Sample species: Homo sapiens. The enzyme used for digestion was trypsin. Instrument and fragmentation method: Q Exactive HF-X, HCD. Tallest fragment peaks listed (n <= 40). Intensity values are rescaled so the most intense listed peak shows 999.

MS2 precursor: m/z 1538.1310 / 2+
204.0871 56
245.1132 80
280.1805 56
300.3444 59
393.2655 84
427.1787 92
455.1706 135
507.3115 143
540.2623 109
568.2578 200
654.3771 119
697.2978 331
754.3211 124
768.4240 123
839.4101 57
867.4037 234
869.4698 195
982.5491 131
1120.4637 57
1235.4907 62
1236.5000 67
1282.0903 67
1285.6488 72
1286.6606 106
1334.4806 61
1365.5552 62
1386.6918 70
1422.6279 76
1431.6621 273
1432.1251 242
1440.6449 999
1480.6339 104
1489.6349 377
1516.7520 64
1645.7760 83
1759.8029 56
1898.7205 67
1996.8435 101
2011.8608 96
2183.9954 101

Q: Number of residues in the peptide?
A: It contains 26 residues.

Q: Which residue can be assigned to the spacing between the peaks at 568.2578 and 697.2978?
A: Gap of 129.0400 observed, consistent with residue mass 129.0426 for glutamate (E).

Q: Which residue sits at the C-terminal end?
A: Lysine, symbol K.

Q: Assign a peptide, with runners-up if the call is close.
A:
1. MADHLEGLS[+79.9663]S[+79.9663]DDEETSTDITNFNLEK[+4.0251] (prob. 90%)

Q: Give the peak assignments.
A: y2 at 280.1805 | y3 at 393.2655 | y4 at 507.3115 | y5 at 654.3771 | y6 at 768.4240 | y7 at 869.4698 | y8 at 982.5491 | y11 at 1285.6488 | y12 at 1386.6918 | y15 at 1759.8029 | b4 at 455.1706 | b5 at 568.2578 | b6 at 697.2978 | b7 at 754.3211 | b8 at 867.4037 | a4 at 427.1787 | a5 at 540.2623 | a8 at 839.4101 | y11 isotope at 1286.6606

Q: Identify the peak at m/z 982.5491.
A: What appears at m/z 982.5491 is y8, namely the last 8 residues (ITNFNLEK), charge 1+.